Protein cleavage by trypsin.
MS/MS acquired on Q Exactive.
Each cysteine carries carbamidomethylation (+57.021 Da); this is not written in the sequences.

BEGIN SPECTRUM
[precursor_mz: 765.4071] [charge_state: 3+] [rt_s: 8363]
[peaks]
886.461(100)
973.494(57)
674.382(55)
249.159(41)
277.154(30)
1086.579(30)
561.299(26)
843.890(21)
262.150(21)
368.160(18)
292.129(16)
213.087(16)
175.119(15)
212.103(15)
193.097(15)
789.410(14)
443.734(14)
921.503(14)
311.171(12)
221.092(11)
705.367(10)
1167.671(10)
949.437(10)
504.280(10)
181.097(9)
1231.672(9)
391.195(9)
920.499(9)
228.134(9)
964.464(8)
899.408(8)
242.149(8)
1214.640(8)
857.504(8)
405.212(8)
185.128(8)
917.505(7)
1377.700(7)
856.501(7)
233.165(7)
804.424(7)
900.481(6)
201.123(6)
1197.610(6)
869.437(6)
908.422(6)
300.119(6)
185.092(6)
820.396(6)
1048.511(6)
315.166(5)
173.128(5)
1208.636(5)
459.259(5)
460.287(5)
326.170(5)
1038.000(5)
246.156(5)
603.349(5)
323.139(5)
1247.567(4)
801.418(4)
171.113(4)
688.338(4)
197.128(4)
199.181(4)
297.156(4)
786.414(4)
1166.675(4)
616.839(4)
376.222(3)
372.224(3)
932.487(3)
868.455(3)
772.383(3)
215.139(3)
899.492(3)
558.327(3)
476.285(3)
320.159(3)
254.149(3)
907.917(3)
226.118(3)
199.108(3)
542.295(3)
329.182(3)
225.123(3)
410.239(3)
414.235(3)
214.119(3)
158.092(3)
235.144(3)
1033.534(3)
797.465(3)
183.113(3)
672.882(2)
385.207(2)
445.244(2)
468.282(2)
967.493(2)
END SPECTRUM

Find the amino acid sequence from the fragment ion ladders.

In neutral form, the 3+ precursor at m/z 765.4071 has a mass of 2293.199 Da.

y series, read from the C-terminus, beginning at water plus a proton (19.018):
y1 175.119: +156.101 = R
y2 262.150: +87.031 = S
y3 391.195: +129.045 = E
y5 561.299: +170.104 = a gap (could be A + V, or G + L/I, in either order)
y6 674.382: +113.083 = L/I
y7 789.410: +115.028 = D
y8 886.461: +97.051 = P
y9 973.494: +87.033 = S
y10 1086.579: +113.085 = L/I
y11 1214.640: +128.061 = Q
y12 1377.700: +163.060 = Y
Final y -> MH+: 916.51 = a gap that this step does not resolve

From a start of one proton (1.007), the b ions read from the N-terminal end:
b2 277.154: +276.147 = a gap (could be L/I + Y, in either order)
b3 376.222: +99.068 = V
b(n) 504.280: +128.058 = a gap (could be Q, or A + G, in either order)
b(n) 603.349: +99.069 = V
b(n) 804.424: +201.075 = a gap (could be N + S, in either order)
b(n) 917.505: +113.081 = L/I
b(n) 1208.636: +291.131 = a gap (could be Q + Y, in either order)

That gives [276.147 Da]V[128.058 Da]V[201.075 Da]LYQLSPDL[170.104 Da]ESR; these steps do not settle the rest. Mass does not tell L from I, so L stands for either.

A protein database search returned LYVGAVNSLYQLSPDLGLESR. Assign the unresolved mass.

Gap 276.147 -> LY (276.147)
Gap 128.058 -> GA (128.059)
Gap 201.075 -> NS (201.075)
Gap 170.104 -> GL (170.106)
Total: 2293.195 Da calculated, 2293.199 Da from the precursor.

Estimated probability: 99%
Identified fragments:
| m/z | ion |
|---|---|
| 175.119 | y1 +R |
| 262.150 | y2 +S |
| 391.195 | y3 +E |
| 561.299 | y5 +GL |
| 674.382 | y6 +L |
| 789.410 | y7 +D |
| 886.461 | y8 +P |
| 443.734 | y8++ |
| 973.494 | y9 +S |
| 1086.579 | y10 +L |
| 1214.640 | y11 +Q |
| 1377.700 | y12 +Y |
| 277.154 | b2 +LY |
| 376.222 | b3 +V |
| 504.280 | b5 +GA |
| 603.349 | b6 +V |
| 804.424 | b8 +NS |
| 917.505 | b9 +L |
| 1208.636 | b11 +YQ |
| 158.092 | y1-NH3 |
| 329.182 | y6-NH3++ |
| 772.383 | y7-NH3 |
| 868.455 | y8-H2O |
| 869.437 | y8-NH3 |
| 1197.610 | y11-NH3 |
| 786.414 | b8-H2O |
| 899.492 | b9-H2O |
| 900.481 | b9-NH3 |
| 249.159 | a2 |
| 476.285 | a5 |
| 171.113 | int AV |
| 173.128 | int SL-CO |
| 183.113 | int SL-H2O |
| 185.092 | int SP |
| 201.123 | int SL |
| 213.087 | int PD |
| 214.119 | int VN |
| 228.134 | int VGA |
| 242.149 | int QL |
| 292.129 | int YQ |
| 297.156 | int NSL-H2O |
| 300.119 | int SPD |
| 315.166 | int NSL |
| 320.159 | int YVG |
| 326.170 | int PDL |
| 405.212 | int LYQ |
| 414.235 | int VNSL |